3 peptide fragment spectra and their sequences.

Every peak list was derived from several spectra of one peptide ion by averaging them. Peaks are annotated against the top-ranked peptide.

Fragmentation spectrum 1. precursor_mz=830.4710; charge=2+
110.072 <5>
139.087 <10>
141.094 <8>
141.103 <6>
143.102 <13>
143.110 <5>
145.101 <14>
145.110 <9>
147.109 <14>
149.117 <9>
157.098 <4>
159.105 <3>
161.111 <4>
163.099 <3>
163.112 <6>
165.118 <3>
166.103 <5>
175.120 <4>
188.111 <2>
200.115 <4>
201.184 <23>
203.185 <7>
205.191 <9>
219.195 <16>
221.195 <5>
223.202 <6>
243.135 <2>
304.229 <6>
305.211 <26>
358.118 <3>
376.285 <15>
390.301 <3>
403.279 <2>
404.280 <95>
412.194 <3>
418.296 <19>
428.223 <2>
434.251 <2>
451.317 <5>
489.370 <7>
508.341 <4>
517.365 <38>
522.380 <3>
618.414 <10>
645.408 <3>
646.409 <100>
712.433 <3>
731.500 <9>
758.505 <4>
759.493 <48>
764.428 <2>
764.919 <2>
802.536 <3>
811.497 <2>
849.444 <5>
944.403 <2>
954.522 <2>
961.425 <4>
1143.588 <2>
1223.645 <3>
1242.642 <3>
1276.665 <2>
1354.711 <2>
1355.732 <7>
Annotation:
| m/z | ion |
|---|---|
| 451.317 | y1 +K(itraq8) |
| 508.341 | y2 +G |
| 712.433 | y4 +GF |
| 811.497 | y5 +V |
| 1143.588 | y8 +C(cam)GD |
| 1242.642 | y9 +V |
| 418.296 | b1 +(itraq8)-L |
| 517.365 | b2 +V |
| 849.444 | b5 +C(cam)GD |
| 390.301 | a1 |
| 489.370 | a2 |
| 305.211 | tag ion |
ID: (itraq8)-LVC(cam)GDVGFGK(itraq8) [90%]

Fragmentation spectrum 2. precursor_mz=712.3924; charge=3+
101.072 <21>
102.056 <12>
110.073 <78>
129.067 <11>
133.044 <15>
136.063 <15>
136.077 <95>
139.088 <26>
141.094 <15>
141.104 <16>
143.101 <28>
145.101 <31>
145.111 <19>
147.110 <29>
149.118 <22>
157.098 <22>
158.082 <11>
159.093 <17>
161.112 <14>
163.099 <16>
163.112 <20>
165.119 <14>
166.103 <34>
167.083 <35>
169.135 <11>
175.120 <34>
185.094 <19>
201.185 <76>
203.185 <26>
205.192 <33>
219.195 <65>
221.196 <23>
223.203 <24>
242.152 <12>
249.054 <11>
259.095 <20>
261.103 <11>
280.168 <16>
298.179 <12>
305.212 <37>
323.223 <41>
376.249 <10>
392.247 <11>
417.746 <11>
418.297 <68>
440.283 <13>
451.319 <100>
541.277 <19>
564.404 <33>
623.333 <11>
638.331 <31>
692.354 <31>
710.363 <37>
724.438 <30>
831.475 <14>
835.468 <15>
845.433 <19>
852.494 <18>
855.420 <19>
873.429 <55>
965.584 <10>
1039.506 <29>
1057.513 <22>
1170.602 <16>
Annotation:
| m/z | ion |
|---|---|
| 451.319 | y1 +K(itraq8) |
| 564.404 | y2 +L |
| 724.438 | y3 +C(cam) |
| 852.494 | y4 +Q |
| 965.584 | y5 +L |
| 392.247 | b1 +(itraq8)-S |
| 623.333 | b4 +SGS |
| 710.363 | b5 +S |
| 873.429 | b6 +Y |
| 1057.513 | b8 +PS |
| 1170.602 | b9 +L |
| 835.468 | y4-NH3 |
| 692.354 | b5-H2O |
| 855.420 | b6-H2O |
| 1039.506 | b8-H2O |
| 845.433 | a6 |
| 280.168 | internal PSL-H2O |
| 298.179 | internal PSL |
| 101.072 | imm Q |
| 133.044 | imm C(cam) |
| 136.077 | imm Y |
| 305.212 | tag ion |
ID: (itraq8)-SSGSSYPSLLQC(cam)LK(itraq8) [99%]

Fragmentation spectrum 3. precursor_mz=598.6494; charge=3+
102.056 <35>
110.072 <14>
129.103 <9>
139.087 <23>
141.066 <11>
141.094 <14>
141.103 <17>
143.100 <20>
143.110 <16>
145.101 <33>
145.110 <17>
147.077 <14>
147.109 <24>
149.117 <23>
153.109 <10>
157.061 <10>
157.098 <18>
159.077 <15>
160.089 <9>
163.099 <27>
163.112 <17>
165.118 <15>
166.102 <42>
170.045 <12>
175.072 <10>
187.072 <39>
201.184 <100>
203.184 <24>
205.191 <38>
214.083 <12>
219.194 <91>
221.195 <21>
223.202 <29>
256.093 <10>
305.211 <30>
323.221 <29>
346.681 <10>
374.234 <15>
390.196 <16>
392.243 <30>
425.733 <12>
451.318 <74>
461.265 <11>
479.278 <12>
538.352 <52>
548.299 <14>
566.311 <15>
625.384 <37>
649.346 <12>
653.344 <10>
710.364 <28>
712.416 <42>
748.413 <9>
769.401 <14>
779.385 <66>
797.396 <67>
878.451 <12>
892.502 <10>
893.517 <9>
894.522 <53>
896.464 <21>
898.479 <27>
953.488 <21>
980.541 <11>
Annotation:
| m/z | ion |
|---|---|
| 451.318 | y1 +K(itraq8) |
| 538.352 | y2 +S |
| 625.384 | y3 +S |
| 712.416 | y4 +S |
| 898.479 | y6 +GE |
| 392.243 | b1 +(itraq8)-S |
| 479.278 | b2 +S |
| 566.311 | b3 +S |
| 653.344 | b4 +S |
| 710.364 | b5 +G |
| 797.396 | b6 +S |
| 896.464 | b7 +V |
| 953.488 | b8 +G |
| 461.265 | b2-H2O |
| 548.299 | b3-H2O |
| 779.385 | b6-H2O |
| 878.451 | b7-H2O |
| 769.401 | a6 |
| 102.056 | imm E |
| 305.211 | tag ion |
ID: (itraq8)-SSSSGSVGESSSK(itraq8) [99%]

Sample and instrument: The sample analysed here came from Escherichia coli. How were the ions fragmented? By HCD.